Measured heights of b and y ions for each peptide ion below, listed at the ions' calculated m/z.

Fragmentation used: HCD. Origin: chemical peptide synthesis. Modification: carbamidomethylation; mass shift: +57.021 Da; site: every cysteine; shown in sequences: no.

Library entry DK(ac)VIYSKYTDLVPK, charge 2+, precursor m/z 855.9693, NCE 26
m=147.113;h=40 = y1
m=244.166;h=1000 = y2
m=286.140;h=280 = b2
m=343.234;h=40 = y3
m=385.208;h=320 = b3
m=456.318;h=90 = y4
m=498.292;h=130 = b4
m=571.345;h=10 = y5
m=607.327;h=20 = y10^2
m=628.314;h=70 = b10^2
m=661.356;h=60 = b5
m=663.869;h=60 = y11^2
m=672.393;h=20 = y6
m=684.856;h=20 = b11^2
m=713.403;h=70 = y12^2
m=734.390;h=10 = b12^2
m=748.388;h=40 = b6
m=798.456;h=50 = y13^2
m=835.456;h=50 = y7
m=876.483;h=10 = b7
m=963.551;h=40 = y8
m=1039.546;h=30 = b8
m=1050.583;h=120 = y9
m=1140.594;h=20 = b9
m=1213.646;h=190 = y10
m=1255.620;h=130 = b10
m=1326.730;h=150 = y11
m=1368.705;h=60 = b11
m=1425.799;h=50 = y12
m=1467.773;h=260 = b12

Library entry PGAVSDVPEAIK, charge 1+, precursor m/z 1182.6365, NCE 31
m=226.119;h=70 = b3
m=325.187;h=170 = b4
m=331.234;h=90 = y3
m=412.219;h=70 = b5
m=527.246;h=440 = b6
m=557.329;h=1000 = y5
m=626.314;h=210 = b7
m=656.398;h=270 = y6
m=852.410;h=40 = b9
m=858.457;h=90 = y8
m=923.447;h=130 = b10
m=957.525;h=30 = y9
m=1036.531;h=100 = b11

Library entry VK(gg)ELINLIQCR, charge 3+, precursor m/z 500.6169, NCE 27
m=175.119;h=50 = y1
m=288.650;h=70 = y4^2
m=335.150;h=60 = y2
m=342.214;h=20 = b2
m=345.192;h=30 = y5^2
m=406.237;h=100 = b6^2
m=462.779;h=50 = b7^2
m=463.208;h=1000 = y3
m=471.256;h=30 = b3
m=576.292;h=590 = y4
m=584.340;h=210 = b4
m=689.376;h=170 = y5
m=697.424;h=190 = b5
m=803.419;h=180 = y6
m=811.467;h=380 = b6
m=924.551;h=220 = b7

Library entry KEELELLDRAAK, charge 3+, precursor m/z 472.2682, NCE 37
m=147.113;h=385 = y1
m=218.150;h=154 = y2
m=223.148;h=77 = y4^2
m=258.145;h=77 = b2
m=289.187;h=77 = y3
m=337.203;h=77 = y6^2
m=393.745;h=154 = y7^2
m=445.288;h=423 = y4
m=458.267;h=115 = y8^2
m=500.271;h=38 = b4
m=560.315;h=731 = y5
m=629.314;h=115 = b5
m=673.399;h=1000 = y6
m=742.398;h=77 = b6
m=786.483;h=500 = y7
m=915.526;h=423 = y8

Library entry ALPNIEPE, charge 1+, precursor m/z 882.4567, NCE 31
m=148.060;h=305 = y1
m=245.113;h=1000 = y2
m=374.156;h=136 = y3
m=396.224;h=441 = b4
m=509.308;h=356 = b5
m=638.351;h=475 = b6
m=698.336;h=576 = y6

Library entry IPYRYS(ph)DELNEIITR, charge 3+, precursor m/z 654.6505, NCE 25
m=175.119;h=90 = y1
m=211.144;h=90 = b2
m=276.167;h=80 = y2
m=373.214;h=70 = y6^2
m=389.251;h=240 = y3
m=429.756;h=50 = y7^2
m=488.202;h=50 = b7^2
m=502.335;h=350 = y4
m=552.724;h=240 = b8^2
m=609.266;h=90 = b9^2
m=631.377;h=220 = y5
m=666.287;h=130 = b10^2
m=716.821;h=50 = y11^2
m=730.808;h=290 = b11^2
m=745.420;h=440 = y6
m=787.350;h=50 = b12^2
m=858.504;h=50 = y7
m=876.404;h=480 = y13^2
m=924.930;h=1000 = y14^2
m=1104.440;h=130 = b8
m=1217.524;h=60 = b9

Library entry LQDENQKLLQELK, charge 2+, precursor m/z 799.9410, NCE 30
m=147.113;h=480 = y1
m=242.150;h=860 = b2
m=260.197;h=750 = y2
m=357.177;h=300 = b3
m=389.239;h=390 = y3
m=486.219;h=150 = b4
m=517.298;h=420 = y4
m=600.262;h=150 = b5
m=605.825;h=60 = b10^2
m=621.856;h=200 = y10^2
m=630.382;h=570 = y5
m=670.346;h=300 = b11^2
m=679.370;h=800 = y11^2
m=743.466;h=460 = y6
m=856.416;h=130 = b7
m=871.561;h=470 = y7
m=969.500;h=380 = b8
m=999.620;h=140 = y8
m=1082.584;h=340 = b9
m=1113.663;h=410 = y9
m=1210.643;h=140 = b10
m=1242.705;h=200 = y10
m=1339.685;h=330 = b11
m=1357.732;h=1000 = y11
m=1452.769;h=90 = b12

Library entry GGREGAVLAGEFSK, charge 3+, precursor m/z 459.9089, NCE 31
m=147.113;h=70 = y1
m=234.145;h=210 = y2
m=264.630;h=20 = b6^2
m=271.151;h=30 = b3
m=314.164;h=20 = b7^2
m=319.661;h=30 = y6^2
m=376.203;h=20 = y7^2
m=381.213;h=220 = y3
m=400.194;h=20 = b4
m=457.215;h=30 = b5
m=510.256;h=80 = y4
m=528.253;h=570 = b6
m=567.277;h=670 = y5
m=627.321;h=1000 = b7
m=638.314;h=880 = y6
m=740.405;h=200 = b8
m=751.398;h=300 = y7
m=850.467;h=20 = y8

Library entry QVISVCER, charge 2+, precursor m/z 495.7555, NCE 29
m=175.119;h=90 = y1
m=228.134;h=150 = b2
m=304.162;h=50 = y2
m=341.218;h=20 = b3
m=382.192;h=40 = y6^2
m=464.192;h=300 = y3
m=563.261;h=240 = y4
m=650.293;h=980 = y5
m=763.377;h=1000 = y6
m=862.445;h=50 = y7

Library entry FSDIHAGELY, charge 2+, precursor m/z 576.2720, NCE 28
m=182.081;h=1000 = y1
m=235.108;h=150 = b2
m=295.165;h=240 = y2
m=350.135;h=60 = b3
m=429.193;h=150 = b8^2
m=463.219;h=60 = b4
m=485.735;h=70 = b9^2
m=552.266;h=20 = y5
m=600.278;h=140 = b5
m=671.315;h=170 = b6
m=689.325;h=90 = y6
m=728.336;h=70 = b7
m=802.409;h=80 = y7
m=857.379;h=970 = b8
m=917.436;h=270 = y8
m=970.463;h=660 = b9
m=1004.468;h=280 = y9

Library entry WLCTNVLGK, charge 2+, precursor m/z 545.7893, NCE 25
m=147.113;h=20 = y1
m=204.134;h=140 = y2
m=300.171;h=270 = b2
m=317.218;h=80 = y3
m=396.208;h=40 = y7^2
m=416.287;h=20 = y4
m=452.750;h=30 = y8^2
m=460.201;h=60 = b3
m=530.330;h=40 = y5
m=631.377;h=170 = y6
m=774.360;h=30 = b6
m=791.408;h=1000 = y7
m=887.444;h=10 = b7
m=904.492;h=260 = y8

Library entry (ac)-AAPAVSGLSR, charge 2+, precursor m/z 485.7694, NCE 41
m=175.119;h=410 = y1
m=185.092;h=150 = b2
m=262.151;h=50 = y2
m=282.145;h=160 = b3
m=353.182;h=60 = b4
m=375.235;h=30 = y3
m=393.727;h=130 = y8^2
m=432.257;h=290 = y4
m=519.289;h=1000 = y5
m=618.357;h=880 = y6
m=689.394;h=960 = y7
m=786.447;h=440 = y8
m=857.484;h=10 = y9

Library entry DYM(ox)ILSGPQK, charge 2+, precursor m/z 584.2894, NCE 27
m=147.113;h=161 = y1
m=279.098;h=161 = b2
m=372.224;h=129 = y3
m=426.133;h=903 = b3
m=429.246;h=419 = y4
m=445.244;h=290 = y8^2
m=516.278;h=807 = y5
m=526.776;h=65 = y9^2
m=539.217;h=290 = b4
m=629.362;h=1000 = y6
m=652.301;h=97 = b5
m=739.333;h=65 = b6
m=742.446;h=936 = y7
m=889.481;h=484 = y8

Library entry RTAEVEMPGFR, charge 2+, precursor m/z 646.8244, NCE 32
m=175.119;h=740 = y1
m=322.187;h=40 = y2
m=329.193;h=40 = b3
m=343.677;h=30 = b6^2
m=458.236;h=330 = b4
m=476.262;h=320 = y4
m=557.304;h=100 = b5
m=568.774;h=30 = y10^2
m=607.302;h=810 = y5
m=686.347;h=1000 = b6
m=736.345;h=200 = y6
m=817.387;h=830 = b7
m=835.413;h=400 = y7
m=964.456;h=120 = y8
m=971.461;h=290 = b9
m=1035.493;h=290 = y9
m=1118.530;h=380 = b10
m=1136.541;h=600 = y10